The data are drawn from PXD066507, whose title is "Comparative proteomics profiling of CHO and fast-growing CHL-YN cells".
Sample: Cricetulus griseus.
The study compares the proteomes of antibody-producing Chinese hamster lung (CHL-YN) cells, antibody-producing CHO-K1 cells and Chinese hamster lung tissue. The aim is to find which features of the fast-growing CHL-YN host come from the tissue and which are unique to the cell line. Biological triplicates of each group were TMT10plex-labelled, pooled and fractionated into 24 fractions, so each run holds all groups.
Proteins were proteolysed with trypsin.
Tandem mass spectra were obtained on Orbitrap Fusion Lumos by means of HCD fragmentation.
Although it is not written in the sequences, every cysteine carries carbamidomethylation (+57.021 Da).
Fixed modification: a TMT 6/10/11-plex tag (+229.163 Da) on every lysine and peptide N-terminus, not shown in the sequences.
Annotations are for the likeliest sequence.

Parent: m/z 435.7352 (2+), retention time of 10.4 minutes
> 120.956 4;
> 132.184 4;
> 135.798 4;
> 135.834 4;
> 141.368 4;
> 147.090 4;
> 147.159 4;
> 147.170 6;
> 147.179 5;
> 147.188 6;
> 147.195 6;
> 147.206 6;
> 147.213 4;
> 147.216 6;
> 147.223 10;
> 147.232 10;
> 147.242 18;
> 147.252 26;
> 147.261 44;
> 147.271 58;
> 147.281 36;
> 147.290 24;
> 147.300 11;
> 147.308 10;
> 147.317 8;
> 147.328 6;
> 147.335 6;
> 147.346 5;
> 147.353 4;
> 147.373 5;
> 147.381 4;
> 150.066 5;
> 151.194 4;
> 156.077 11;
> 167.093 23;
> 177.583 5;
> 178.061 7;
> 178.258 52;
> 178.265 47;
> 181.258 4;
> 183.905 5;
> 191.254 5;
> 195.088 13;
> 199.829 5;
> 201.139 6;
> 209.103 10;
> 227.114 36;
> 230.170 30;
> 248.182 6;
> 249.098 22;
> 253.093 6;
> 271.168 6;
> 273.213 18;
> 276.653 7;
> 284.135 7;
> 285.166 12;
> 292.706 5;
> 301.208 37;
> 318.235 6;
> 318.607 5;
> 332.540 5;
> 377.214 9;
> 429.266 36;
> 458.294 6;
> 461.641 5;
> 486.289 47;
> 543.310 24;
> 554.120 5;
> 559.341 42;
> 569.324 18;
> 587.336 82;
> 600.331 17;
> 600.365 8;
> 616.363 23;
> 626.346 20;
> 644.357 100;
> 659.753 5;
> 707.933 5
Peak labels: 227.114 is y2 +HA, 284.135 is y3 +G, 301.208 is b1 +A, 429.266 is b2 +Q, 486.289 is b3 +G, 587.336 is b4 +T, 644.357 is b5 +G, 209.103 is y2-H2O, 569.324 is b4-H2O, 626.346 is b5-H2O, 273.213 is a1, 458.294 is a3, 559.341 is a4, 616.363 is a5, 230.170 is cleaved tag
Best match: AQGTGHA, 98%
Mods: only the fixed ones
Theoretical neutral mass: 869.4558 Da
Error: +0.0 ppm
Intensity explained: 42%
Protein's organism: Cricetulus griseus
Measured neutral mass: 869.456 Da